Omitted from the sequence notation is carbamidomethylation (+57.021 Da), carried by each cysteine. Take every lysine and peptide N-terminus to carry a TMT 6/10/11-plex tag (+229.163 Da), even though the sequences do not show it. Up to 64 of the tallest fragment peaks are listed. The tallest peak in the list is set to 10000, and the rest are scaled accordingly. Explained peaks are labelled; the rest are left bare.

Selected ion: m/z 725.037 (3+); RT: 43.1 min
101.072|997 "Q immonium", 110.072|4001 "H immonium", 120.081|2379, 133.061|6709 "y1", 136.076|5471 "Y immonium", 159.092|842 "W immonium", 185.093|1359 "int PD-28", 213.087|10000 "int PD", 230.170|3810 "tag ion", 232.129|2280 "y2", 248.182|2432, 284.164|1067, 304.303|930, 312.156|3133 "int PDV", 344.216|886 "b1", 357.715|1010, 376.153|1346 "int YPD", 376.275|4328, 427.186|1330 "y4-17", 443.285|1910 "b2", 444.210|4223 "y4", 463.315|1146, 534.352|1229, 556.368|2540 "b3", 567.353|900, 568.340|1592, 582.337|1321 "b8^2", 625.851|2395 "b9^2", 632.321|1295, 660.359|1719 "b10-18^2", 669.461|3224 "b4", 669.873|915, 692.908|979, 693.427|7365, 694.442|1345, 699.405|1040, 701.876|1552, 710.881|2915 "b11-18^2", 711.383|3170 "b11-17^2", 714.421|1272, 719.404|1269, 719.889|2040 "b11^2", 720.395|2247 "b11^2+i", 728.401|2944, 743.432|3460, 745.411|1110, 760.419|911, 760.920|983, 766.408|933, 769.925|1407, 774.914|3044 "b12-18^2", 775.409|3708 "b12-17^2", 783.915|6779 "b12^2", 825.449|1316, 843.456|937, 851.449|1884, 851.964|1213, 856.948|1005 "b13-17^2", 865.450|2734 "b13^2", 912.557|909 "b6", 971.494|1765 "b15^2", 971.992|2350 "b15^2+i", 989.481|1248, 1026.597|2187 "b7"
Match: NVIIWGNHSSTQYPDVN
How sure: firm
Modified residues: only the fixed ones
Molecular formula: C94[13C]4H146N25[15N]O30
Calculated monoisotopic mass: 2172.0803 Da
Matched intensity: 64%
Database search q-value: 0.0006
Source protein: Malate dehydrogenase, cytoplasmic (Mdh1, O88989)
Residues: 180-196
Protein's organism: Rattus norvegicus
Order not shown by the fragments: W5-G6, S10-T11, P14-D15

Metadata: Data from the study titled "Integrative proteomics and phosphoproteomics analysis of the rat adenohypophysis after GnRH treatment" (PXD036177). The sample was taken from Rattus norvegicus. Sample conditions: material: adenohypophysis; multiplexed conditions: negative control and GnRH (gonadorelin) treated. Digested with trypsin. Fragmentation: HCD; instrument: Q Exactive HF.